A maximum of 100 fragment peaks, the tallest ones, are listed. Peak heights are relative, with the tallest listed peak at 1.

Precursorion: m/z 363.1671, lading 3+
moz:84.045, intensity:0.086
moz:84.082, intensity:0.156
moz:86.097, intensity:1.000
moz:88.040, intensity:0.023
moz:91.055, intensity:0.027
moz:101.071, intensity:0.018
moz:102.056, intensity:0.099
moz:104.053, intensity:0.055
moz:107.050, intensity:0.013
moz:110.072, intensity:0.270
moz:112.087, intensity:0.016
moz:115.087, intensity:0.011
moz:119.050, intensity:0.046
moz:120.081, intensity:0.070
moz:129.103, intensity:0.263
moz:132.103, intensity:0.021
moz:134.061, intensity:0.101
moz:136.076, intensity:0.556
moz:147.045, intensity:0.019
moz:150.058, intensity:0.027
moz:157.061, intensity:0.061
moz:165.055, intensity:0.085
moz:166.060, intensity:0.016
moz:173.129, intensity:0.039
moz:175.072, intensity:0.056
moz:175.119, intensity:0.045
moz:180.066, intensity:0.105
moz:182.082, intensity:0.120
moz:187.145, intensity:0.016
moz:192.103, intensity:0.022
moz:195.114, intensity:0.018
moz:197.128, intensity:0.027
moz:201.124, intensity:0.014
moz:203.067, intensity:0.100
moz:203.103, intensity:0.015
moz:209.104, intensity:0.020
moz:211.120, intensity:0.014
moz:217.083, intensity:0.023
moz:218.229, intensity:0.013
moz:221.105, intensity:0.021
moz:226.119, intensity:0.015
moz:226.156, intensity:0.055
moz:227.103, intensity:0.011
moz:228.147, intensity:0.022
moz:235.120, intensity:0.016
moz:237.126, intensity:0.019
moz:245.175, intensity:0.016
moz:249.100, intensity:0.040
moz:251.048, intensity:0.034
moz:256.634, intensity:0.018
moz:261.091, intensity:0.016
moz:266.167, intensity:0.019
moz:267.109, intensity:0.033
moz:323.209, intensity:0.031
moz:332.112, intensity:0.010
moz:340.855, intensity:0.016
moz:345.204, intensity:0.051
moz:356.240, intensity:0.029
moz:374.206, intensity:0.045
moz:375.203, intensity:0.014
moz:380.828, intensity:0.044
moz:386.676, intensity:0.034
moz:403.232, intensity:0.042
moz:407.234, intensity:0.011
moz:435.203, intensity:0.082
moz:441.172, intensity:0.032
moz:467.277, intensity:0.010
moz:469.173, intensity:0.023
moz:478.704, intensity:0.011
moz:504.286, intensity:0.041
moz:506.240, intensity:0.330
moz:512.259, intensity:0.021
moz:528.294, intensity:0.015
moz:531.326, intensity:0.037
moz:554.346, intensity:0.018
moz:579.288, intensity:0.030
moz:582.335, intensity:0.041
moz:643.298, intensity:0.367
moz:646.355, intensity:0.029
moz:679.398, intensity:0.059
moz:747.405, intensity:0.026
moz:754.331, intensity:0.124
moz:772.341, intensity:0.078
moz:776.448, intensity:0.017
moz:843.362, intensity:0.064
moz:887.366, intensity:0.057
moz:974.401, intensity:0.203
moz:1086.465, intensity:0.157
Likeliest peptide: LSDEHAREM
Match probability: 0.99
Other contenders: none found
Chemical formula: C43H70N14O17S | Monoisotopic mass: 1086.4764 Da | Precursor mass error: +2.8 ppm | Explained intensity: 51% | Taxon: Homo sapiens | Neutral mass: 1086.479 Da
Explained peaks: 150.058 = y1+ +M | 435.203 = y3+ +RE | 506.240 = y4+ +A | 643.298 = y5+ +H | 772.341 = y6+ +E | 386.676 = y6++ | 887.366 = y7+ +D | 974.401 = y8+ +S | 201.124 = b2+ +LS | 261.091 = y2-H2O+ | 754.331 = y6-H2O+ | 478.704 = y8-H2O++ | 173.129 = a2+ | 175.072 = SD-CO internal | 203.067 = SD internal | 209.104 = HA internal | 249.100 = EH-H2O internal | 267.109 = EH internal | 332.112 = SDE internal | 84.045 = imm(E-H2O) | 86.097 = imm(L/I) | 88.040 = imm(D) | 102.056 = imm(E) | 104.053 = imm(M) | 110.072 = imm(H) | 112.087 = imm(R-NH3)
Probable second peptide in the scan: RAKPEPPKY (3+, m/z 362.54): 182.082 = y1+ | 228.147 = b2+ | 356.240 = b3+ | 504.286 = y4+ | 582.335 = b5+ | 776.448 = b7+

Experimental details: The sample was sourced from Homo sapiens. The peptides went into the measurement without being digested by a protease. Recorded on orbitrap.